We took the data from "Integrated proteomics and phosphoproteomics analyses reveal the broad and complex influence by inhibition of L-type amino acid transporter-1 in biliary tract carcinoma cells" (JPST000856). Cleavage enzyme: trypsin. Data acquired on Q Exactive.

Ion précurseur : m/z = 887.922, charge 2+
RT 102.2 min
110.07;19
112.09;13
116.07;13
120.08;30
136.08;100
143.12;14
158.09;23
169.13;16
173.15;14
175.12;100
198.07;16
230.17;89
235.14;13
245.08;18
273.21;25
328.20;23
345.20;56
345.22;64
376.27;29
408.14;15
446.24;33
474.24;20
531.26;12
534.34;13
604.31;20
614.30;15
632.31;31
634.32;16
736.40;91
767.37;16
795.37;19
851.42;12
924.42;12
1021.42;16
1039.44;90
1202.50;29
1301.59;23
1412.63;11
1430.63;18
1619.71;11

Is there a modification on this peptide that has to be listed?
Yes, report a TMT 6/10/11-plex tag on the N-terminus and deamidation on Q2.

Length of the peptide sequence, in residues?
The peptide is 13 residues long.

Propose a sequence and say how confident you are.
(tmt)-DQ(deam)GTYEDYVEGLR
Confidence: very high, 99%
Could also be: -

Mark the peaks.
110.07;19 [unknown]
112.09;13 [Imm-R-NH3]
116.07;13 [unknown]
120.08;30 [unknown]
136.08;100 [Imm-Y]
143.12;14 [unknown]
158.09;23 [y1-NH3]
169.13;16 [unknown]
173.15;14 [unknown]
175.12;100 [y1]
198.07;16 [unknown]
230.17;89 [whole tag]
235.14;13 [unknown]
245.08;18 [int. ED]
273.21;25 [unknown]
328.20;23 [y3-NH3]
345.20;56 [b1]
345.22;64 [y3]
376.27;29 [unknown]
408.14;15 [int. YED]
446.24;33 [a2]
474.24;20 [b2]
531.26;12 [b3]
534.34;13 [unknown]
604.31;20 [a4]
614.30;15 [b4-H2O]
632.31;31 [b4]
634.32;16 [unknown]
736.40;91 [y6]
767.37;16 [a5]
795.37;19 [b5]
851.42;12 [y7]
924.42;12 [b6]
1021.42;16 [b7-H2O]
1039.44;90 [b7]
1202.50;29 [b8]
1301.59;23 [unknown]
1412.63;11 [unknown]
1430.63;18 [unknown]
1619.71;11 [unknown]

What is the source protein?
Myosin light polypeptide 6 (MYL6, P60660), residues 82 to 94.

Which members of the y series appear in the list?
y1, y3, y6 and y7.

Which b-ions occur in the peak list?
b1, b2, b3, b4, b5, b6, b7 and b8.